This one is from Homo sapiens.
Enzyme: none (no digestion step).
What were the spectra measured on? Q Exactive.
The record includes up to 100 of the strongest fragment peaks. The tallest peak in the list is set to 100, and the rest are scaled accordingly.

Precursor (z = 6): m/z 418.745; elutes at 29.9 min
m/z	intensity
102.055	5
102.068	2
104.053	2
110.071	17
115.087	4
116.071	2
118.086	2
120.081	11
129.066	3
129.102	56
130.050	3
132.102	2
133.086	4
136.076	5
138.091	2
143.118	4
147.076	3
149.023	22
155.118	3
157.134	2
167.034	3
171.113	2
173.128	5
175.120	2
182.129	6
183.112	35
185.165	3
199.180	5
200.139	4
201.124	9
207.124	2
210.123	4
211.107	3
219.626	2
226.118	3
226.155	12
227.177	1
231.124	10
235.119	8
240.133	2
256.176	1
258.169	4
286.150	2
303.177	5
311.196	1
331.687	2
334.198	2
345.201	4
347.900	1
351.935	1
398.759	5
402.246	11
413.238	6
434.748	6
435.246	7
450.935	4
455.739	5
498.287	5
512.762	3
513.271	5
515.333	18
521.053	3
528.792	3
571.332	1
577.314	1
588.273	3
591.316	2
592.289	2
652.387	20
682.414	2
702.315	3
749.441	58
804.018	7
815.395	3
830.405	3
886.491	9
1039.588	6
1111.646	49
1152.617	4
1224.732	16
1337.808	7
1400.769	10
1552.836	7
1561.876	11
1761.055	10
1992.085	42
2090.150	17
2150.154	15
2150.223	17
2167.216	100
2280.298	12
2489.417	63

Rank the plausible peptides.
{"QVLSTRNENKLLPKHPHLVRQ": 0.99}

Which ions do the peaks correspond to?
2167.22 = y18; 749.44 = y6; 1111.65 = y9; 183.11 = internal LS-H2O; 652.39 = y5; 515.33 = y4; 110.07 = immonium H; 1224.73 = y10; 2280.30 = y19; 226.16 = internal PK; 402.25 = y3; 201.12 = internal LS; 886.49 = y7; 235.12 = internal HP; 1337.81 = y11; 455.74 = b8-H2O++; 173.13 = internal LS-CO; 303.18 = y2; 102.06 = immonium E; 199.18 = internal LL-CO; 1152.62 = b10-H2O; 210.12 = b2-H2O; 258.17 = y4++; 200.14 = a2; 130.05 = y1-NH3; 512.76 = b9-H2O++; 211.11 = b2-NH3; 147.08 = y1; 129.07 = y1-H2O; 207.12 = internal HP-CO; 286.15 = y2-NH3; 334.20 = b6-H2O++; 256.18 = internal VR; 227.18 = internal LL

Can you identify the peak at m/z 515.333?
The signal at m/z 515.333 corresponds to y4, namely the last 4 residues (LVRQ), charge 1+.

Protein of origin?
Desmoglein-2 (DSG2, Q14126), residues 27 to 47.

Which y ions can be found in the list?
y1, y2, y3, y4, y5, y6, y7, y9, y10, y11, y18 and y19.

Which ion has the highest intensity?
At m/z 2167.216: y18, corresponding to the last 18 residues (STRNENKLLPKHPHLVRQ), charge 1+.